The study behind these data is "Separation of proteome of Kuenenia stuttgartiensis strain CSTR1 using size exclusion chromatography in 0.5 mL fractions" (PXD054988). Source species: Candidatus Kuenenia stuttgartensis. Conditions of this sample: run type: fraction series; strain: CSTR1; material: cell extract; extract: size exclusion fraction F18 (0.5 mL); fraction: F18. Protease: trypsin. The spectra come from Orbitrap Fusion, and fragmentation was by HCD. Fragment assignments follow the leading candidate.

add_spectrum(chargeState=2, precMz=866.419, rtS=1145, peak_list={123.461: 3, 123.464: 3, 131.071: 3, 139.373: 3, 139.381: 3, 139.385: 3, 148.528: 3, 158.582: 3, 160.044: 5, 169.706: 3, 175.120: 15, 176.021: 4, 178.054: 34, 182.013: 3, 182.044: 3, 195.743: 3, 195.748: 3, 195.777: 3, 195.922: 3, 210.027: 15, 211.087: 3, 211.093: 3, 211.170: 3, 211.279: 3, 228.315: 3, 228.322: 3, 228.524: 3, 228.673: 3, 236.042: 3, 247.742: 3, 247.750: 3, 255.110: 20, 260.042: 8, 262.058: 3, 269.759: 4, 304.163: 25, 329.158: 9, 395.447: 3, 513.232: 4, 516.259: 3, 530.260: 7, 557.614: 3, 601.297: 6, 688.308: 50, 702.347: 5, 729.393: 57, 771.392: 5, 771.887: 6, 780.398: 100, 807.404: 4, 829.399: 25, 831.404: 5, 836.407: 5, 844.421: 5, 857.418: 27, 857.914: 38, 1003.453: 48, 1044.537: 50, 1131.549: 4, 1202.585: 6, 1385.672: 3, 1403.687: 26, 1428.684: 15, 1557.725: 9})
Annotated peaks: 175.120 y1+ +R, 304.163 y2+ +E, 530.260 y4+ +PE, 601.297 y5+ +A, 729.393 y6+ +K, 844.421 y7+ +D, 1044.537 y9+ +SI, 1403.687 y12+ +PFD, 702.347 y12++, 780.398 y13++ +R, 329.158 b2+ +[Carbamidomethyl]-DR, 688.308 b5+ +PFD, 1003.453 b8+ +SID, 1131.549 b9+ +K, 1202.585 b10+ +A, 1428.684 b12+ +PE, 1557.725 b13+ +E, 513.232 y4-NH3+, 1385.672 y12-H2O+, 771.392 y13-H2O++, 771.887 y13-NH3++, 857.418 prec-H2O++, 857.914 prec-NH3++, 516.259 int(RPFD)
Shortlist:
#1 [Carbamidomethyl]-DRPFDSIDKAPEER (75%)
#2 D[Carbamidomethyl]RPFDSIDKAPEER (15%)
These differ only in where the modification sits.
Neutral mass: 1730.823 Da